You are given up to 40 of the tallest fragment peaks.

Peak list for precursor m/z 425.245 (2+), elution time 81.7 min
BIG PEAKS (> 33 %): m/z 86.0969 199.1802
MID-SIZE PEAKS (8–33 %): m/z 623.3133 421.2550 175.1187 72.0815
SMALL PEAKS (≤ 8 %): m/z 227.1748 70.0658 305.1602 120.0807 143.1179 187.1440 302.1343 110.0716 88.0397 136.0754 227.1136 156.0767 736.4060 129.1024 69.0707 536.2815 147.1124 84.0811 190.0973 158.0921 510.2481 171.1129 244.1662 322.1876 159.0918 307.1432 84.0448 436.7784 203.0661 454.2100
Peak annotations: 72.0815: imm. V, 86.0969: imm. L/I, 88.0397: imm. D, 120.0807: imm. F, 158.0921: y1-NH3, 175.1187: y1, 199.1802: a2, 203.0661: int(SD), 227.1748: b2, 302.1343: int(SDV), 305.1602: y2-NH3, 322.1876: y2, 421.2550: y3, 536.2815: y4, 623.3133: y5
Sequence: LISDVFR (secure)
Molecular formula: C39H64N10O11 | Monoisotopic mass: 848.4756 Da | Share of listed intensity explained: 83% | Species: Glycine max | Precursor neutral mass: 848.475 Da | Order not shown by the fragments: none

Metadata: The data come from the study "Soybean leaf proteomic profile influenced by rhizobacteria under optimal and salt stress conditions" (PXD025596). The sample was sourced from Glycine max. Sample details: material: leaf; setting: growth chamber, vermiculite; time: 28 days after planting. Protease for the digest: trypsin. Instrument = Q Exactive HF.